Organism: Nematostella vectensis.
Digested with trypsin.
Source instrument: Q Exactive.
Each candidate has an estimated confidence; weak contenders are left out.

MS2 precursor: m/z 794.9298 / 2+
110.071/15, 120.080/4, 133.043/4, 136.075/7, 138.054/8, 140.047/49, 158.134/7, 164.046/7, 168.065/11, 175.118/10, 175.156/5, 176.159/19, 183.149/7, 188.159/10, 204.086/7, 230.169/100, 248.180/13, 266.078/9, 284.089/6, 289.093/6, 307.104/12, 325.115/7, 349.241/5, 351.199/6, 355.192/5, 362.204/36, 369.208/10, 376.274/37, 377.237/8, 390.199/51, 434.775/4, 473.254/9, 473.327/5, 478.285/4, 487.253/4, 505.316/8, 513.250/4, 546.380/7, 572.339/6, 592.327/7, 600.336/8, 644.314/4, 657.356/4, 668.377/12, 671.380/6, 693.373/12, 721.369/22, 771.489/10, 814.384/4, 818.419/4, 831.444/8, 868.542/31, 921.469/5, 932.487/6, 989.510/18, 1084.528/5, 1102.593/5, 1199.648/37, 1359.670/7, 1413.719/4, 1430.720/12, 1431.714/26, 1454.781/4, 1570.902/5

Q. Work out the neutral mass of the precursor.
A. 1587.845 Da = 2 × (m/z − 1.00728).

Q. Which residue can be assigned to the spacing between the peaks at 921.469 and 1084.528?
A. The residue matching the gap of 163.059 is tyrosine (Y), residue mass 163.063.

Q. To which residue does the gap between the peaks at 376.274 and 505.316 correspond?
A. The gap equals 129.042 and corresponds to glutamate (E), which has a residue mass of 129.043.

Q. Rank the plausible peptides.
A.
1. [+229.1629]-C[+57.0215]PIGTYYEK[+229.1629] | 99%

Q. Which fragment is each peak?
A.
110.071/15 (?), 120.080/4 (?), 133.043/4 (imm. C(cam)), 136.075/7 (imm. Y), 138.054/8 (?), 140.047/49 (?), 158.134/7 (?), 164.046/7 (?), 168.065/11 (?), 175.118/10 (?), 175.156/5 (?), 176.159/19 (?), 183.149/7 (?), 188.159/10 (?), 204.086/7 (?), 230.169/100 (tag ion), 248.180/13 (?), 266.078/9 (?), 284.089/6 (?), 289.093/6 (?), 307.104/12 (?), 325.115/7 (?), 349.241/5 (?), 351.199/6 (?), 355.192/5 (?), 362.204/36 (a1), 369.208/10 (?), 376.274/37 (y1), 377.237/8 (?), 390.199/51 (b1), 434.775/4 (?), 473.254/9 (?), 473.327/5 (?), 478.285/4 (?), 487.253/4 (b2), 505.316/8 (y2), 513.250/4 (?), 546.380/7 (?), 572.339/6 (a3), 592.327/7 (?), 600.336/8 (b3), 644.314/4 (?), 657.356/4 (b4), 668.377/12 (y3), 671.380/6 (?), 693.373/12 (?), 721.369/22 (?), 771.489/10 (?), 814.384/4 (?), 818.419/4 (?), 831.444/8 (y4), 868.542/31 (?), 921.469/5 (b6), 932.487/6 (y5), 989.510/18 (y6), 1084.528/5 (b7), 1102.593/5 (y7), 1199.648/37 (y8), 1359.670/7 (?), 1413.719/4 (?), 1430.720/12 (?), 1431.714/26 (?), 1454.781/4 (?), 1570.902/5 (?)